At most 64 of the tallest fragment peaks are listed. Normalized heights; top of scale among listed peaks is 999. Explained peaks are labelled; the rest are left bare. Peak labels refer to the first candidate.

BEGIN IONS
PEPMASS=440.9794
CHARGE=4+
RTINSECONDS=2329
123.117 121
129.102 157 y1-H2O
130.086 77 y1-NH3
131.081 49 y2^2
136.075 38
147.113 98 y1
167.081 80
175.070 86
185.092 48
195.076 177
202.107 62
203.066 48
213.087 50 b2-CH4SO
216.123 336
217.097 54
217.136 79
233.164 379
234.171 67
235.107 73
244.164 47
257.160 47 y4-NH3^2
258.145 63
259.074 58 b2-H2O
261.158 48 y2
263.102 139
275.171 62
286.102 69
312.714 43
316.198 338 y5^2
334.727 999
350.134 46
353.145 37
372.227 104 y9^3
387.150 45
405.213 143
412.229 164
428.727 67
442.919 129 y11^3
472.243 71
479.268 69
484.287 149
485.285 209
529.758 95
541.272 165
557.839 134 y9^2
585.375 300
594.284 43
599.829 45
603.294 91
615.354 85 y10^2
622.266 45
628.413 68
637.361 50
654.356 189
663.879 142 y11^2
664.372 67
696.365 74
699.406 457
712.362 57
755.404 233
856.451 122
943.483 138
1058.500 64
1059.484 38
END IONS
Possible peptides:
1. EM(+15.99)GTPDVRIDTRLNK (prob. 90%)
Precursor mass error: -0.1 ppm | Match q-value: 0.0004 | Protein match: Large ribosomal subunit protein eL31 (Rpl31, P62900) | Position in protein: 56-70 | Measured neutral mass: 1759.888 Da
Probable co-eluting peptide: LFDSTTLEHQK/3 at m/z 440.23, with y2 275.171, y3 412.229, y4 541.272, y5 654.356, y6 755.404, y7 856.451, y8 943.483

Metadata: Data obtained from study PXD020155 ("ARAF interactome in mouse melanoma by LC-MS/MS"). Sample source (organism): Mus musculus. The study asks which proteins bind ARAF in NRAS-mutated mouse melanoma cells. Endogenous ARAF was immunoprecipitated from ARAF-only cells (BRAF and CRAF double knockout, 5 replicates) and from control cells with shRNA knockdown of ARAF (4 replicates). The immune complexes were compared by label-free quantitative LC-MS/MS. Conditions of this sample: strain: NRAS-mutated mouse melanoma cells; material: cultured melanoma cells; medium: HAM F-12 with 10% fetal bovine serum; extract: anti-ARAF immunoprecipitation, on-bead tryptic digest. Proteins were subjected to digestion with trypsin. Instrument: Q Exactive HF-X, HCD.